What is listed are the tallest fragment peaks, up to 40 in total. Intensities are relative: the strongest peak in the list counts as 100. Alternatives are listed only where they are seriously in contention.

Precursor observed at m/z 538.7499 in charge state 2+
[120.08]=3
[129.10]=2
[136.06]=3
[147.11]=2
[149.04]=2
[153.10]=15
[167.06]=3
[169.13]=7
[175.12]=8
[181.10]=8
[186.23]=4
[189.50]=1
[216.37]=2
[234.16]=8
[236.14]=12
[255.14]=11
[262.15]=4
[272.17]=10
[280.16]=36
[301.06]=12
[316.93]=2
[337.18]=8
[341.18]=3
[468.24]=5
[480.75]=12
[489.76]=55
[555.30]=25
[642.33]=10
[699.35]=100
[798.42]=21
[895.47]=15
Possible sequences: {"T(+79.97)PVGSPWPR": "99%"}
Mods: phosphorylation on T1
Monoisotopic mass: 1075.4852 Da
Backbone bonds with an ion: 7 of 8
Protein's organism: Homo sapiens
Measured neutral mass: 1075.485 Da
Ions assigned:
[120.08]=3 "?"
[129.10]=2 "?"
[136.06]=3 "?"
[147.11]=2 "?"
[149.04]=2 "?"
[153.10]=15 "?"
[167.06]=3 "?"
[169.13]=7 "?"
[175.12]=8 "y1"
[181.10]=8 "b2-98"
[186.23]=4 "?"
[189.50]=1 "?"
[216.37]=2 "?"
[234.16]=8 "?"
[236.14]=12 "?"
[255.14]=11 "y2-17"
[262.15]=4 "?"
[272.17]=10 "y2"
[280.16]=36 "b3-98"
[301.06]=12 "?"
[316.93]=2 "?"
[337.18]=8 "b4-98"
[341.18]=3 "y6-18^2"
[468.24]=5 "?"
[480.75]=12 "?"
[489.76]=55 "parent-98^2"
[555.30]=25 "y4"
[642.33]=10 "y5"
[699.35]=100 "y6"
[798.42]=21 "y7"
[895.47]=15 "y8"

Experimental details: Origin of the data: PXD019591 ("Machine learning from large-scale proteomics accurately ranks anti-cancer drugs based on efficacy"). The biological material was derived from Homo sapiens. Sample conditions: material: cancer cell line. The proteins had been digested by trypsin. Spectrometer: Q Exactive Plus.